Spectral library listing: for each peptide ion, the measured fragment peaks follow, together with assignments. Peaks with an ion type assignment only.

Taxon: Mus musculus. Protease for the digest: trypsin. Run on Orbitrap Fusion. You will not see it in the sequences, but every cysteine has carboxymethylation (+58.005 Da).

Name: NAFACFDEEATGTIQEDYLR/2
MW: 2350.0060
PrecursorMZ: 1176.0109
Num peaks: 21
158.092 175 a2
175.120 162 y1
186.088 312 b2
315.147 124 b3-H2O
333.158 680 b3
380.131 132 FAC internal
404.196 294 b4
451.270 273 y3
548.190 127 b5-NH3
695.351 257 y5
823.402 507 y6
936.481 234 y7
939.339 130 b8-NH3
1037.542 284 y8
1094.557 799 y9
1195.602 999 y10
1248.628 204 y11-H2O
1266.647 810 y11
1395.704 376 y12
1639.773 324 y14
1786.834 429 y15
Match confidence: very high